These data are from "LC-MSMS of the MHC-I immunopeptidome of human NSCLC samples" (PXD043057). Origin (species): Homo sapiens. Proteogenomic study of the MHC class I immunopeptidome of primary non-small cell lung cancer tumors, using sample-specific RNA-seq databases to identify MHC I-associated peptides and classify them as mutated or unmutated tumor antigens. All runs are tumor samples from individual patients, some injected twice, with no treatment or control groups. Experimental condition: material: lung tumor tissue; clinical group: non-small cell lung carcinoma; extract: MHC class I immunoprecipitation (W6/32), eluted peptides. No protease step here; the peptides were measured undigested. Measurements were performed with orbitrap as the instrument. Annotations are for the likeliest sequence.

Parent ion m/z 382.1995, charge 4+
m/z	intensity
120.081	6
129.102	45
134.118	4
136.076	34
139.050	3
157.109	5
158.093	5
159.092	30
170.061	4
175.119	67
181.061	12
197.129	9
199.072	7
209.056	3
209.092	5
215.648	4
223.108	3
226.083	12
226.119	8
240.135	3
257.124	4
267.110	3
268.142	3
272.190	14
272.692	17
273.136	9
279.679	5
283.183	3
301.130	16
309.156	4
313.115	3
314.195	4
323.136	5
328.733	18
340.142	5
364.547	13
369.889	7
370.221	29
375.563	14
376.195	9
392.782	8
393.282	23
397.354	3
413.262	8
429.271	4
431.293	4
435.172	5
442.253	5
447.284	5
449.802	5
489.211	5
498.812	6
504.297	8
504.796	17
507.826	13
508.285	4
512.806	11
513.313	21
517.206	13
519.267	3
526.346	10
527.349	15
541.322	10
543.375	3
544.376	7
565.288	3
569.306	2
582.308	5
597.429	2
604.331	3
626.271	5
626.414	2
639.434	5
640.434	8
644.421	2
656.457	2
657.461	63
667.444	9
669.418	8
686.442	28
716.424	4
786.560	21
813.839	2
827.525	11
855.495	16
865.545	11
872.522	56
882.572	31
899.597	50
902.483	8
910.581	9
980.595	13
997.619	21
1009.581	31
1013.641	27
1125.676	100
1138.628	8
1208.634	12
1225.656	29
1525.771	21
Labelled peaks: 175.119 -> y_1 +R, 279.679 -> y_4 2+ +VQR, 686.442 -> y_5 +K, 872.522 -> y_6 +W, 1009.581 -> y_7 +H, 1138.628 -> y_8 +E, 1225.656 -> y_9 +S, 301.130 -> b_2 +HY, 517.206 -> b_4 +SE, 157.109 -> y_1-H2O, 158.093 -> y_1-NH3, 314.195 -> y_2-NH3, 442.253 -> y_3-NH3, 541.322 -> y_4-NH3, 669.418 -> y_5-NH3, 855.495 -> y_6-NH3, 1208.634 -> y_9-NH3, 604.331 -> y_9-H2O 2+, 273.136 -> a_2, 489.211 -> a_4, 1525.771 -> precursor, 136.076 -> imm Y, 159.092 -> imm W
Ranked matches:
1. HYSEHWKVQRR [high]
Modifications: none
Calculated monoisotopic mass: 1524.7698 Da
Precursor error: -0.6 ppm
Explained intensity: 32%
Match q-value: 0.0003
Protein: Cytochrome P450 1B1 (CYP1B1, Q16678)
Protein positions: 136-146
Species: Homo sapiens
Measured neutral mass: 1524.769 Da
Residues the ladder does not order: H1-Y2, V8-R10